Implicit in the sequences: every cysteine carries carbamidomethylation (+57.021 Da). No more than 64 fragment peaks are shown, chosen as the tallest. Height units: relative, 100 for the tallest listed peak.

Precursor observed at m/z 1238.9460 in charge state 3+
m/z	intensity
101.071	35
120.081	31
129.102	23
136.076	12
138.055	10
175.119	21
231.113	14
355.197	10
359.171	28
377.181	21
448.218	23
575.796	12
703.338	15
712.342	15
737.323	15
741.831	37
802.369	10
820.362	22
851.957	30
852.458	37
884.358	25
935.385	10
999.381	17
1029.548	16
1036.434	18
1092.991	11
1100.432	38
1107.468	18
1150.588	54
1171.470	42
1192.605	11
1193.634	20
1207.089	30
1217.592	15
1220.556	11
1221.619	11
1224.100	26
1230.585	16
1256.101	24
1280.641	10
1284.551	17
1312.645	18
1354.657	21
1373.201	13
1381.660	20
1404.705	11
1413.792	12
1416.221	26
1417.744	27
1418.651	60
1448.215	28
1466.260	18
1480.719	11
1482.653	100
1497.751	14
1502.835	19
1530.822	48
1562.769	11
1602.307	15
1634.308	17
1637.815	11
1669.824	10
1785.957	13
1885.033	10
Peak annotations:
- y1, 175.119
- y6, 737.323
- y7, 884.358
- y8, 999.381
- y9, 1100.432
- y10, 1171.470
- y11, 1284.551
- y13, 1482.653
- y13^2+, 741.831
- y20^2+, 1092.991
- y23^2+, 1256.101
- y24^2+, 1312.645
- y26^2+, 1404.705
- y27^2+, 1448.215
- y28^2+, 1497.751
- y31^2+, 1634.308
- y32^2+, 1669.824
- b3, 377.181
- b4, 448.218
- b14, 1417.744
- b15, 1530.822
- b18, 1785.957
- b19, 1885.033
- b28^2+, 1416.221
- y7-CH4SO, 820.362
- y8-CH4SO, 935.385
- y9-CH4SO, 1036.434
- y10-CH4SO, 1107.468
- y11-CH4SO, 1220.556
- y13-CH4SO, 1418.651
- y23-CH4SO^2+, 1224.100
- y24-CH4SO^2+, 1280.641
- y31-CH4SO^2+, 1602.307
- y32-CH4SO^2+, 1637.815
- b2-H2O, 231.113
- b3-H2O, 359.171
- b8-H2O, 802.369
- a15, 1502.835
- int PSAV, 355.197
- Q immonium, 101.071
- F immonium, 120.081
- Y immonium, 136.076
Shortlist: {"FTQAGSEVSALLGRIPSAVGYQPTLATDM(ox)GTM(ox)QER": "confident"}
Molecular formula: C158H256N44O55S2
Calculated mass: 3713.8029 Da
Precursor mass error: +3.6 ppm
Cleavages seen: 19 of 34
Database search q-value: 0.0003
Protein match: ATP synthase F(1) complex subunit beta, mitochondrial (ATP5F1B, P06576)
Species: Homo sapiens
Order not fixed by the main ion series: F1-Q3, G5-E7, A10-L11, G13-R14, P16-A18, G20-Q22, P23-T24, G30-E34

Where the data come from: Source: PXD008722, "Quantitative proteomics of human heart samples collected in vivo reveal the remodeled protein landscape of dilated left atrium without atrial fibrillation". This sample is of Homo sapiens origin. Conditions of this sample: material: right atrium biopsy; clinical group: mitral valve regurgitation; fraction: 6. Peptides were produced with trypsin as the protease. Peptides were fragmented with HCD and the spectra were recorded on Q Exactive.